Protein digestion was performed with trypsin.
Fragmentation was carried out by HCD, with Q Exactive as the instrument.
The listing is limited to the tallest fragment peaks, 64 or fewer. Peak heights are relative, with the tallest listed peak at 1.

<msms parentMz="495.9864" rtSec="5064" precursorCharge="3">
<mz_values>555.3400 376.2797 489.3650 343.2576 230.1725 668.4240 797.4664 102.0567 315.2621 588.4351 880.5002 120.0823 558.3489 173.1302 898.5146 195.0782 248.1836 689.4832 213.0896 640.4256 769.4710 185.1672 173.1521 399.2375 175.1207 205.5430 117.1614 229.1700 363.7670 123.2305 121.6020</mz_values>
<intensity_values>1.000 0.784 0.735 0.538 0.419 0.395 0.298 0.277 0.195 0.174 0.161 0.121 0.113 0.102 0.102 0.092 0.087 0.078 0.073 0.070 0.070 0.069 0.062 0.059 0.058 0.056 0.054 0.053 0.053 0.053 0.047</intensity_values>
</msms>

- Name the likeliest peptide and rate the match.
  #1 [TMT6plex]-LPDLETVIK[TMT6plex], 99%

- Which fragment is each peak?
  y1 = 376.28, y2 = 489.37, y3 = 588.44, y4 = 689.48, b1 = 343.26, b3 = 555.34, b4 = 668.42, b5 = 797.47, b6 = 898.51, b6-H2O = 880.50, a1 = 315.26, a4 = 640.43, a5 = 769.47, PD internal = 213.09, imm(E) = 102.06, intact tag = 230.17

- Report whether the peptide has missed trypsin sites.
  The peptide contains none.

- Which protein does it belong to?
  Deoxyribonuclease-2-alpha (Dnase2, P56542, Mus musculus), residues 196 to 204; number of other genes with the same peptide: 1.

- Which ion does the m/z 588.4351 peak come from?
  m/z 588.4351 is due to y3, that is, the last 3 residues (VIK), charge 1+.

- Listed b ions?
  b1, b3, b4, b5 and b6.